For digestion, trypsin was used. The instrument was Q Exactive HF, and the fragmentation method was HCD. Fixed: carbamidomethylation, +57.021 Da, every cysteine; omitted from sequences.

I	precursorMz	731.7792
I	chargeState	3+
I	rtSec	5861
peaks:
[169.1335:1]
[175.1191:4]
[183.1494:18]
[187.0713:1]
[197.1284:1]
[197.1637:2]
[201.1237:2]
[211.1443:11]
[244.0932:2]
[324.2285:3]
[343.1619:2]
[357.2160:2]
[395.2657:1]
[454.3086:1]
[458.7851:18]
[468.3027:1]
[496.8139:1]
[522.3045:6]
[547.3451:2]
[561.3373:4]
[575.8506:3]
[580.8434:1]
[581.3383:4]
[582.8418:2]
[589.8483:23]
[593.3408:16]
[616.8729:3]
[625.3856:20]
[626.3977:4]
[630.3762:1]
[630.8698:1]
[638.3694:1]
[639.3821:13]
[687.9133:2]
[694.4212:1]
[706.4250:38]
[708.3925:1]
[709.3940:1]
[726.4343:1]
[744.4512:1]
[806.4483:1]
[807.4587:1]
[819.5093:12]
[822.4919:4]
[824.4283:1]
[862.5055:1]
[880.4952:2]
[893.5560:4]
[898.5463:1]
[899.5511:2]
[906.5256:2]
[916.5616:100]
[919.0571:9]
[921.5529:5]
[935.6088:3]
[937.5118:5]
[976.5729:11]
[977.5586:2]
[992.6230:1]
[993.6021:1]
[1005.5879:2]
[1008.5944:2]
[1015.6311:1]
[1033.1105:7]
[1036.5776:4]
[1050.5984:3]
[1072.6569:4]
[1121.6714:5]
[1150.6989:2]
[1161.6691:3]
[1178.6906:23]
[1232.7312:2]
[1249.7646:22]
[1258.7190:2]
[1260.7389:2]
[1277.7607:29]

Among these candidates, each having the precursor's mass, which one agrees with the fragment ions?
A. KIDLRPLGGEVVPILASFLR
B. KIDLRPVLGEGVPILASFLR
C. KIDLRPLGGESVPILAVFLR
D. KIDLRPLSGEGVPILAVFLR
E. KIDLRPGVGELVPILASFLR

B, KIDLRPVLGEGVPILASFLR. For the b and y ions, the match counts are 21 for A, 27 for B, 8 for C, 7 for D and 20 for E.

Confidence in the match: 0.99
Ion assignments:
  169.1335 int PV-CO
  175.1191 y_1
  183.1494 int PI-CO
  187.0713 int GE
  197.1284 int PV
  211.1443 int PI
  244.0932 int GEG
  324.2285 int PIL
  343.1619 int GEGV
  357.2160 b_3
  395.2657 int PILA
  458.7851 y_8++
  468.3027 b_8++
  496.8139 b_9++
  522.3045 y_4
  561.3373 b_10++
  580.8434 b_11-H2O++
  581.3383 b_11-NH3++
  589.8483 b_11++
  593.3408 y_5
  626.3977 b_5
  630.3762 b_12-H2O++
  630.8698 b_12-NH3++
  639.3821 b_12++
  687.9133 b_13++
  706.4250 y_6
  744.4512 b_14++
  819.5093 y_7
  898.5463 y_8-H2O
  916.5616 y_8
  919.0571 y_17++
  935.6088 b_8
  976.5729 y_18++
  992.6230 b_9
  1015.6311 y_9
  1033.1105 y_19++
  1072.6569 y_10
  1121.6714 b_10
  1150.6989 a_11
  1161.6691 b_11-NH3
  1178.6906 b_11
  1249.7646 a_12
  1258.7190 y_12
  1260.7389 b_12-NH3
  1277.7607 b_12